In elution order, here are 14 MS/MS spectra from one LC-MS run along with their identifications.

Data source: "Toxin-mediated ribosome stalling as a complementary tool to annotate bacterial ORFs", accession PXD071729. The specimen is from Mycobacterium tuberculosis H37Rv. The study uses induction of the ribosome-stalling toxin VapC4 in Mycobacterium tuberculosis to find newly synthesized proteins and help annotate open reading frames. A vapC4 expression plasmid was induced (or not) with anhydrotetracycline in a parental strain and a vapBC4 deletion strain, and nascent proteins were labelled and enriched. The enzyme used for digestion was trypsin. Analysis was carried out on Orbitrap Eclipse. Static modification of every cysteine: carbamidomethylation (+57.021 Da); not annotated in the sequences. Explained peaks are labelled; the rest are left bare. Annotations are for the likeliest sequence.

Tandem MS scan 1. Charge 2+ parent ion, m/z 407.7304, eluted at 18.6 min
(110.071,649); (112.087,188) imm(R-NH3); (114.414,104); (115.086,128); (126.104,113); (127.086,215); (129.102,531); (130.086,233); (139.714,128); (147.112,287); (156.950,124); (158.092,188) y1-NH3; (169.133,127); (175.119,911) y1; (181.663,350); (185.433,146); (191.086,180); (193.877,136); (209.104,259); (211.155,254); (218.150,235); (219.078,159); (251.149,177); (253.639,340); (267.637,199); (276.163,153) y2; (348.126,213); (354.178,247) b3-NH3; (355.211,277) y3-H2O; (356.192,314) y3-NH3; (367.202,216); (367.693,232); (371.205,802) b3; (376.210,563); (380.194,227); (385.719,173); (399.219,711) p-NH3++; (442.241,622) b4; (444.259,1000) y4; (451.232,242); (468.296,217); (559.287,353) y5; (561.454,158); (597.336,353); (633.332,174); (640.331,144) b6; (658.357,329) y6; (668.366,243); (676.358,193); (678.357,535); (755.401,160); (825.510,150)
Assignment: RVDAPTR
Reliability: 99%
Other candidates: none found
Mass error: +0.7 ppm
Cleavages seen: 6 of 6
Protein's organism: Mycobacterium tuberculosis
Measured neutral mass: 813.446 Da

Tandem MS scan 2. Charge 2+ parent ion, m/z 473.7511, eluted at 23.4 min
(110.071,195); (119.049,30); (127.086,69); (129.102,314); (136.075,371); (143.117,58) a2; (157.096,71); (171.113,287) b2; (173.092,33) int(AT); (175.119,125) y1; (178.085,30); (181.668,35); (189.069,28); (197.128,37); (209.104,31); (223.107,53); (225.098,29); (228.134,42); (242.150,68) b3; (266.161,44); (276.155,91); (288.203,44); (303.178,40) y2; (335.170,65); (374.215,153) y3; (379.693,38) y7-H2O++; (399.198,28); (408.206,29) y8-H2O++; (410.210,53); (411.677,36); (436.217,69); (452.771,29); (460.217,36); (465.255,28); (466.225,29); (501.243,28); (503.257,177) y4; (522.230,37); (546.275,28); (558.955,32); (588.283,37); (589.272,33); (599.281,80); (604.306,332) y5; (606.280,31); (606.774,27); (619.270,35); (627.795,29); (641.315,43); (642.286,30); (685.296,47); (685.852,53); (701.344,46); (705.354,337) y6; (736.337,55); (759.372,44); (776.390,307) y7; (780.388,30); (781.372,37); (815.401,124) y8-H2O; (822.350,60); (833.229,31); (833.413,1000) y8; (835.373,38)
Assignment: IGATTEAQR
Reliability: 99%
Other candidates: none found
Mass error: -0.3 ppm
Cleavages seen: 8 of 8
Protein's organism: Mycobacterium tuberculosis
Measured neutral mass: 945.488 Da

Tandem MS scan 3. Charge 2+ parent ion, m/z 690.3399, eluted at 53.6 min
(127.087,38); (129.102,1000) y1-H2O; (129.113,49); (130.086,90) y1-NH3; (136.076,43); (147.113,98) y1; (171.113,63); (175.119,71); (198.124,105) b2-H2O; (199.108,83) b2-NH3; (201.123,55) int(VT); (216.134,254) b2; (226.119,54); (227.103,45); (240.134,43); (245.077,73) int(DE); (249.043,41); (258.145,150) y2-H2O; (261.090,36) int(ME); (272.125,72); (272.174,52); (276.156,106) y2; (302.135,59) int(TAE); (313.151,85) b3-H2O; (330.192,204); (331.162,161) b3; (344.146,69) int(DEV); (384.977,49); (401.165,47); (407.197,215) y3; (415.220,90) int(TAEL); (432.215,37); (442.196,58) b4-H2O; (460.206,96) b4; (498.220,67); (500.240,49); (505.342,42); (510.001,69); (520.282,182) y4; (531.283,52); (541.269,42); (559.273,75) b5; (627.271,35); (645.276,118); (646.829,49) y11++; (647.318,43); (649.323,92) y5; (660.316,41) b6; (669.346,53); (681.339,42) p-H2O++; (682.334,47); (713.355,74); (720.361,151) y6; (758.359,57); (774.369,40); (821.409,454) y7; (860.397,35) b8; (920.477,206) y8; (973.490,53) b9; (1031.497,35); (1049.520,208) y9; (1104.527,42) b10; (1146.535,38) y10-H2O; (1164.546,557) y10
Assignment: SKDEVTAELMEK
Reliability: 99%
Other candidates: none found
Mass error: +0.2 ppm
Cleavages seen: 11 of 11
Protein's organism: Mycobacterium tuberculosis
Measured neutral mass: 1378.665 Da

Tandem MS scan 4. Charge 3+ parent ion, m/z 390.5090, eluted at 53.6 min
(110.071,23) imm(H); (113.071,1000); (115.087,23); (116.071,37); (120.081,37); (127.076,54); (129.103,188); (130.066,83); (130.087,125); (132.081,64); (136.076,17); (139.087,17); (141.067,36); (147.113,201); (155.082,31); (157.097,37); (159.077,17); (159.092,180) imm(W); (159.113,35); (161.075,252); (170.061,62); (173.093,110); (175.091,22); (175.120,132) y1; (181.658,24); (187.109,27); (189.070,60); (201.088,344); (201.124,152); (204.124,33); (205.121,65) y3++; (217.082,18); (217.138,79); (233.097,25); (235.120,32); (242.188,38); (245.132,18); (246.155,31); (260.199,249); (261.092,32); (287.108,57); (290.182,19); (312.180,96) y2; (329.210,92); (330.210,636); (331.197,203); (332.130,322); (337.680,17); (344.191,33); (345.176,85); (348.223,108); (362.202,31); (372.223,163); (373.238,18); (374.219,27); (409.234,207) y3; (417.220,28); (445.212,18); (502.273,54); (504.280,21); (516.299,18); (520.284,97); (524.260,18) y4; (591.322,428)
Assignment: WTDGWDPHR
Reliability: 90%
Other candidates: none found
Mass error: +0.1 ppm
Cleavages seen: 4 of 8
Protein's organism: Mycobacterium tuberculosis
Measured neutral mass: 1168.505 Da

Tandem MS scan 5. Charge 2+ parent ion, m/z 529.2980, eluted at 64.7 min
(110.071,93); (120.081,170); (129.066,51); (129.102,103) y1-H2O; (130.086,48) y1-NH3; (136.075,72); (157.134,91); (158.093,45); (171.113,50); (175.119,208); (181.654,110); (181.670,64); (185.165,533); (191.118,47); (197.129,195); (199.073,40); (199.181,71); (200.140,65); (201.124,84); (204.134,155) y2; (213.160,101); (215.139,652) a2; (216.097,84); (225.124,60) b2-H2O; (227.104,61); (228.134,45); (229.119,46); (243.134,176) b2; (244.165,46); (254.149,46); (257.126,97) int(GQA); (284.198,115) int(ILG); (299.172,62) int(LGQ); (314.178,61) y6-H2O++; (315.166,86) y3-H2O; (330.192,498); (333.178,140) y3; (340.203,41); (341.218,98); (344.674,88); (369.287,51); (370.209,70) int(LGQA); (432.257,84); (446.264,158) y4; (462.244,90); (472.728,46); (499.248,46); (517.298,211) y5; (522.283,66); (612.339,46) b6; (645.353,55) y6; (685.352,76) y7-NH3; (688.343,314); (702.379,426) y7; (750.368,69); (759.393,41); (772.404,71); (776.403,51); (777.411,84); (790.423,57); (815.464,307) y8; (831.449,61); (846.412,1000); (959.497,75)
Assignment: EILGQALEGK
Reliability: 99%
Other candidates: none found
Mass error: -0.1 ppm
Cleavages seen: 7 of 9
Protein's organism: Mycobacterium tuberculosis
Measured neutral mass: 1056.581 Da

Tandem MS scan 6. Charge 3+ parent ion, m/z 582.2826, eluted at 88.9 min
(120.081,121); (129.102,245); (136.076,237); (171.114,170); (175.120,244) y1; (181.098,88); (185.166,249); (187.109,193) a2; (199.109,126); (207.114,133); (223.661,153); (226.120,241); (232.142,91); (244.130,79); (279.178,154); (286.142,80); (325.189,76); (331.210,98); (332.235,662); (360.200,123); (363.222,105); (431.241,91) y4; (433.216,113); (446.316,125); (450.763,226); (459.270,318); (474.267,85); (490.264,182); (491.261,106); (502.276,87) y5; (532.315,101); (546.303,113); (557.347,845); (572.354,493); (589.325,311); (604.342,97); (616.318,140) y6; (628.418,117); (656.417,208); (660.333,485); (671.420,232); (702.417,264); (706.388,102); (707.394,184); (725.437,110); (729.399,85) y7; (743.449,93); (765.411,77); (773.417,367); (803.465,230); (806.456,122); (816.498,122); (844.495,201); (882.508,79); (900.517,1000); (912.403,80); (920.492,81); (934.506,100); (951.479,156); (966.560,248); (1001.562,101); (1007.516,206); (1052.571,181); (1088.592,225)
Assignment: DVEELSDEVLNAGAQR
Reliability: 90%
Other candidates: none found
Mass error: -0.9 ppm
Cleavages seen: 5 of 15
Protein's organism: Mycobacterium tuberculosis
Measured neutral mass: 1743.826 Da
Likely co-fragmented peptide: EAIDVDPDGYVLVQGR (3+, m/z 582.63): y2 232.142, y3 360.200, y4 459.270, y5 572.354, y6 671.420, b9 912.403

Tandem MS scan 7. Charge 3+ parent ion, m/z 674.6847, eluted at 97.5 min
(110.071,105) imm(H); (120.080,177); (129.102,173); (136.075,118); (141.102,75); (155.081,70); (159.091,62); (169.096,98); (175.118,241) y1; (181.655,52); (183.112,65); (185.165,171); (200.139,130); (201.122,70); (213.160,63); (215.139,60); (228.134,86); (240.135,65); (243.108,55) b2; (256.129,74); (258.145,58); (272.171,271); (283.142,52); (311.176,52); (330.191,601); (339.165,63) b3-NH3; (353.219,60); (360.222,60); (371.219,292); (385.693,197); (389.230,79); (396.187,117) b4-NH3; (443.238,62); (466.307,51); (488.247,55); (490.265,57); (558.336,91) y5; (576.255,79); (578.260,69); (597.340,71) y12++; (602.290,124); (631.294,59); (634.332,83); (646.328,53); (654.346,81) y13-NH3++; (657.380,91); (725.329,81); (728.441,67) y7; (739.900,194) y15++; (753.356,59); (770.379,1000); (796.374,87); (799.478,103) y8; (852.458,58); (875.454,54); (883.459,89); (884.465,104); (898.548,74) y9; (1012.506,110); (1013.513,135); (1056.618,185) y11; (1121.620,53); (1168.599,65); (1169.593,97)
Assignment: QNLGMPGMHGTVAAVAALQR
Reliability: 90%
Other candidates: none found
Mass error: +1.2 ppm
Cleavages seen: 9 of 19
Protein's organism: Mycobacterium tuberculosis
Measured neutral mass: 2021.032 Da
Likely co-fragmented peptide: LVGTLPASLGVEIPANSEPR (3+, m/z 674.04): b2 213.160, y2 272.171, y4 488.247, y5 602.290, y7 770.379, y8 883.459, y9 1012.506, y11 1168.599

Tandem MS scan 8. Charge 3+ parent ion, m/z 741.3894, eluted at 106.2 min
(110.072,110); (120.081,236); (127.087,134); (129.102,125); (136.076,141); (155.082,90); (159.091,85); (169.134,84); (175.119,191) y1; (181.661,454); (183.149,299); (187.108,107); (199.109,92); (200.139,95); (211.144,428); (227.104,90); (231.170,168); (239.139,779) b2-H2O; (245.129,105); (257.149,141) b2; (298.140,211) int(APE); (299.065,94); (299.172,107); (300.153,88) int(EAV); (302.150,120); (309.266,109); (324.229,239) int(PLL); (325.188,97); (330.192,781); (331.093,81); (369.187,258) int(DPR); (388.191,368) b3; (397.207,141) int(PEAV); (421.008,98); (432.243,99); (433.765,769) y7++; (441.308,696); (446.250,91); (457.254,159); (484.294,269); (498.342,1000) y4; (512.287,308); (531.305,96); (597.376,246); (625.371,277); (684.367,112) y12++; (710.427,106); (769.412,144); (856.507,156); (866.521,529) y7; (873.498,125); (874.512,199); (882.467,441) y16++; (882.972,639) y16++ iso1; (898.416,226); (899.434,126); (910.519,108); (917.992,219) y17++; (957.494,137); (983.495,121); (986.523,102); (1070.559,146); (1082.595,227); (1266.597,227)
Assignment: (ac)-TIMAPEAVGESLDPRDPLLR
Reliability: 90%
Other candidates: none found
Mass error: +2.3 ppm
Cleavages seen: 7 of 19
Protein's organism: Mycobacterium tuberculosis
Measured neutral mass: 2221.146 Da

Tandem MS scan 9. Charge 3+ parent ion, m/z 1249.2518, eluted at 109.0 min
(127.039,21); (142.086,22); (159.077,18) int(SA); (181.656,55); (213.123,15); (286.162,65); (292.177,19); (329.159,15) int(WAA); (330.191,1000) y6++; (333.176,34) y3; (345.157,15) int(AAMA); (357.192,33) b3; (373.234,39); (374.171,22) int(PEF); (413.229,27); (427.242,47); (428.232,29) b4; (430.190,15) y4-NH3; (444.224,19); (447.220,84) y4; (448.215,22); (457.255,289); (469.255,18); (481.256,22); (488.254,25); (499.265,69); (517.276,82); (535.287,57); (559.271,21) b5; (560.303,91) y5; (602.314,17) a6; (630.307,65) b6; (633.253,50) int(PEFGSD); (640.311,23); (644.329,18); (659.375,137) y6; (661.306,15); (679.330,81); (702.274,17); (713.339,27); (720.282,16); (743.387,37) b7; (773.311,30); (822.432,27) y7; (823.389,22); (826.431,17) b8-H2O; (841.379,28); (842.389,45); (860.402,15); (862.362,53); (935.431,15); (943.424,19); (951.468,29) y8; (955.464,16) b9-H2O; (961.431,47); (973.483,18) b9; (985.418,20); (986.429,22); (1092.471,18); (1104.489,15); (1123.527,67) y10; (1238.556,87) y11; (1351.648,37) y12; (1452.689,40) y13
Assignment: VWAAMAITEPEFGSDSAAVSTTATLDGDEYVINGEK
Reliability: 90%
Other candidates: none found
Mass error: -0.5 ppm
Cleavages seen: 16 of 35
Protein's organism: Mycobacterium tuberculosis
Measured neutral mass: 3744.734 Da

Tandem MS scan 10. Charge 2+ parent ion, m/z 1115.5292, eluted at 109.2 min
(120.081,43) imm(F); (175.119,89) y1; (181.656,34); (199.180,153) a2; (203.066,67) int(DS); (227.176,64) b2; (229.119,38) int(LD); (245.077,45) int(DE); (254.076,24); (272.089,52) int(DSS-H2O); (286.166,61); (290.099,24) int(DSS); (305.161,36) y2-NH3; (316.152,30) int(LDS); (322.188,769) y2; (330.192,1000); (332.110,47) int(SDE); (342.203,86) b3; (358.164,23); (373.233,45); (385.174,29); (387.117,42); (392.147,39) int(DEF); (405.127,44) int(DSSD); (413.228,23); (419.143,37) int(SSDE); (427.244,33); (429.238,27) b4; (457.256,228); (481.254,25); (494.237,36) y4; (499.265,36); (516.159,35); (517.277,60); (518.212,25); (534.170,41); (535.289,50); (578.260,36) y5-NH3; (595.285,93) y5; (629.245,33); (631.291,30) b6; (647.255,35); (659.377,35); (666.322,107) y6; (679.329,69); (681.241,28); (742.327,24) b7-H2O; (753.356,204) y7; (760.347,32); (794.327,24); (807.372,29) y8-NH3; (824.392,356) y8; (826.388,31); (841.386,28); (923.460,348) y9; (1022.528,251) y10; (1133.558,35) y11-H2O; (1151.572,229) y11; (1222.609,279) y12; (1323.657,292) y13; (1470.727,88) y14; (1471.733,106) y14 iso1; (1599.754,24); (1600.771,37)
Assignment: LLDSSDEFTAEVVASATGDFR
Reliability: 99%
Other candidates: none found
Mass error: +0.1 ppm
Cleavages seen: 17 of 20
Protein's organism: Mycobacterium tuberculosis
Measured neutral mass: 2229.044 Da

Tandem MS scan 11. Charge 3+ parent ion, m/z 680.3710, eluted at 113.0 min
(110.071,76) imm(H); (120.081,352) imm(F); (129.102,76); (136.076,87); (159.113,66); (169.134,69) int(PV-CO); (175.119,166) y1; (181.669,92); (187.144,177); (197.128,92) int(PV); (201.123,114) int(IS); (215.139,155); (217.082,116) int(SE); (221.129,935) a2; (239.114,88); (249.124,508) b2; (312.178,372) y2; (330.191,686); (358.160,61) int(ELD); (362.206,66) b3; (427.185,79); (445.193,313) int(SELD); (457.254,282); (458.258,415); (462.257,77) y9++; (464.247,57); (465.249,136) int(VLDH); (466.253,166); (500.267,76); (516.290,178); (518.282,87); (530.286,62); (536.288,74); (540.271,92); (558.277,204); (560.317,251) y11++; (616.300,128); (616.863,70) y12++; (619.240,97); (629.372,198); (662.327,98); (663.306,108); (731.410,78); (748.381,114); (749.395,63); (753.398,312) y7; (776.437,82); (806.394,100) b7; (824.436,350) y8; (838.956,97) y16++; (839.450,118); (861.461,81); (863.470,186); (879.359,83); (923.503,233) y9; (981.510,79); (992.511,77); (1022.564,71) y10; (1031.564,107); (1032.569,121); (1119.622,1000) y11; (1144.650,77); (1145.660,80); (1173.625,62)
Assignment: TFISELDIPVVAGGVLDHR selected as M+1
Reliability: 90%
Other candidates: none found
Cleavages seen: 10 of 18
Measured neutral mass: 2038.091 Da (M+1 peak)

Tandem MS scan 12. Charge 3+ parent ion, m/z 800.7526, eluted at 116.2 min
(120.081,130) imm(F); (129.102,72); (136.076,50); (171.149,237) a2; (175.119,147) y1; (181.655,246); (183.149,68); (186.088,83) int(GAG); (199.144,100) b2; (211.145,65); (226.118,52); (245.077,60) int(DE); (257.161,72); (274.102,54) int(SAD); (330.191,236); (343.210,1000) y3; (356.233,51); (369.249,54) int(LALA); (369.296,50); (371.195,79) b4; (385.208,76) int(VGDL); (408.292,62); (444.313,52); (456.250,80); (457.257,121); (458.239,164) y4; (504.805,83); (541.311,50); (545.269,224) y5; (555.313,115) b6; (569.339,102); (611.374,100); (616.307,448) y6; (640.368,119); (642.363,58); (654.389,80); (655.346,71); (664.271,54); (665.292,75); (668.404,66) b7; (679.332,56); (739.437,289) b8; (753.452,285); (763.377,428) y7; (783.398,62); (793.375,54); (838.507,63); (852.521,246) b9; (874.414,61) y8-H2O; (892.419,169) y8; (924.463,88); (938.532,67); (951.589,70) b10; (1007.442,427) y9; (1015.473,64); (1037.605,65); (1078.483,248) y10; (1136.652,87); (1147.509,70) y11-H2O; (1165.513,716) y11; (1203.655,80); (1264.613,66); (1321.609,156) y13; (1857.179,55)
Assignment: VVGDLALALVGAGVSADEFASDPAR
Reliability: 99%
Other candidates: none found
Mass error: +1.1 ppm
Cleavages seen: 18 of 24
Protein's organism: Mycobacterium tuberculosis
Measured neutral mass: 2399.236 Da

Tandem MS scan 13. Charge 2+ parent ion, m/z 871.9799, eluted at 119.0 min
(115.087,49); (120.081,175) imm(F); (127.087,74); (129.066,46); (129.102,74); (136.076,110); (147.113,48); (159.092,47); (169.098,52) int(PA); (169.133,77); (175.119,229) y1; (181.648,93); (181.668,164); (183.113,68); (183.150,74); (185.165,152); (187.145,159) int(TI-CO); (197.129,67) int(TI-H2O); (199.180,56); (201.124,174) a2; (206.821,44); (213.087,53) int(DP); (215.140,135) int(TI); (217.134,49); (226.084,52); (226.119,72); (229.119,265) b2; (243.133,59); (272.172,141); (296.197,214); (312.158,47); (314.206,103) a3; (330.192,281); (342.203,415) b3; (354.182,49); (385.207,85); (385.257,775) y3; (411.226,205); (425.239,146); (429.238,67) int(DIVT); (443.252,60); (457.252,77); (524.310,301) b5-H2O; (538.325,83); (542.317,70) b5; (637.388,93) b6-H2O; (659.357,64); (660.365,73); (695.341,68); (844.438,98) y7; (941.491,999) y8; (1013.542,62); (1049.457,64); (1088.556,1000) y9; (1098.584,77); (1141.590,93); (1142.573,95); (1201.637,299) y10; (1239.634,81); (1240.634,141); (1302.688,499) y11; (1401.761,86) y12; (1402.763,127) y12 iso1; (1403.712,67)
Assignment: IDIVTIFPACLDPLR
Reliability: 99%
Other candidates: none found
Mass error: +0.9 ppm
Cleavages seen: 9 of 14
Protein's organism: Mycobacterium tuberculosis
Measured neutral mass: 1741.945 Da

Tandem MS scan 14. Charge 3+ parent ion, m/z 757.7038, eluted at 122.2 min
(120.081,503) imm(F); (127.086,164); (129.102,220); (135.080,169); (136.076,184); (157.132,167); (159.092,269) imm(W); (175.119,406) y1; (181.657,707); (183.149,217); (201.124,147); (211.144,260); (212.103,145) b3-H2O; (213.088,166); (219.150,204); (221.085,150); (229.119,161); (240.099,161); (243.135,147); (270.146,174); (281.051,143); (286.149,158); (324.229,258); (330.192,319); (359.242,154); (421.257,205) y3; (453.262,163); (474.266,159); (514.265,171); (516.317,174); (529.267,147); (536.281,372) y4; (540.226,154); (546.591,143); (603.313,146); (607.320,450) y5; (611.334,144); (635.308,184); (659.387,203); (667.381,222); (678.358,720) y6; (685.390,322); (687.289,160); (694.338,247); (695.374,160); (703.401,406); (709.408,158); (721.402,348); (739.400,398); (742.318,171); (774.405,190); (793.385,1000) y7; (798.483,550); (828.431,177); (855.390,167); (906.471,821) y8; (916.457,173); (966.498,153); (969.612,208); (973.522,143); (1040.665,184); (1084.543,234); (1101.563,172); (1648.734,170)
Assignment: GTAWLDTGTFDSLLDAADFVR
Reliability: 90%
Other candidates: none found
Mass error: +1.8 ppm
Cleavages seen: 7 of 20
Protein's organism: Mycobacterium tuberculosis
Measured neutral mass: 2270.090 Da